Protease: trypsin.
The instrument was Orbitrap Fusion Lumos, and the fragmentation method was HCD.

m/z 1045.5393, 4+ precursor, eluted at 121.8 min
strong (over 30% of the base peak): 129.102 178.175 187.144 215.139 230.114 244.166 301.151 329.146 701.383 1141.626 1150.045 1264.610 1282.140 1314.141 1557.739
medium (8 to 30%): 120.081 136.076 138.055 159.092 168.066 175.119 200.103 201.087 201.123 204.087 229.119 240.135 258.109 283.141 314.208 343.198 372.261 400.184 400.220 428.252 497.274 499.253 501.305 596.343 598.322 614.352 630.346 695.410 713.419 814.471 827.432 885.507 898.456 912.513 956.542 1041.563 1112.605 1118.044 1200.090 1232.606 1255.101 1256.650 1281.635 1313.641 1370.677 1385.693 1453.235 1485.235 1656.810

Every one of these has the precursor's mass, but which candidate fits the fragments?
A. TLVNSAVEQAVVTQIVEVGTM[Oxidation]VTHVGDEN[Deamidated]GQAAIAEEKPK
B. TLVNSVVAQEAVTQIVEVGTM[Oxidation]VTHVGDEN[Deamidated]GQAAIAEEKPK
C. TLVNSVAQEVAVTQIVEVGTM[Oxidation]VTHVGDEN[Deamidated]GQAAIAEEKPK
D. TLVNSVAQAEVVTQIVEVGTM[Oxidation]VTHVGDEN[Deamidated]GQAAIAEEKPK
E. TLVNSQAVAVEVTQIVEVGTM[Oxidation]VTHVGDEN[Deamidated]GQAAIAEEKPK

The answer is B. b and y ions with a match: 19 for A, 23 for B, 21 for C, 20 for D and 19 for E.

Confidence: firm
Peak labels:
* 129.10 = y1-18
* 187.14 = a2
* 200.10 = internal AQ
* 201.09 = internal EA
* 201.12 = internal VT
* 215.14 = b2
* 229.12 = internal VE
* 230.11 = internal TQ
* 244.17 = y2
* 258.11 = internal QE
* 283.14 = internal VNS-18
* 301.15 = internal VNS
* 314.21 = b3
* 329.15 = internal AQE
* 343.20 = internal TQI
* 372.26 = y3
* 400.18 = internal AQEA
* 400.22 = internal VNSV
* 428.25 = b4
* 497.27 = b5-18
* 501.31 = y4
* 596.34 = b6-18
* 614.35 = b6
* 630.35 = y5
* 695.41 = b7-18
* 701.38 = y6
* 713.42 = b7
* 814.47 = y7
* 885.51 = y8
* 912.51 = b9
* 956.54 = y9
* 1041.56 = b10
* 1112.61 = b11
* 1118.04 = y22-64^2+
* 1141.63 = y11
* 1150.05 = y22^2+
* 1255.10 = y24-18^2+
* 1256.65 = y12
* 1281.64 = y25-64^2+
* 1282.14 = y25-64^2+ isotope
* 1313.64 = y25^2+
* 1314.14 = y25^2+ isotope
* 1385.69 = y13
* 1453.24 = b28-18^2+
* 1557.74 = y15
* 1656.81 = y16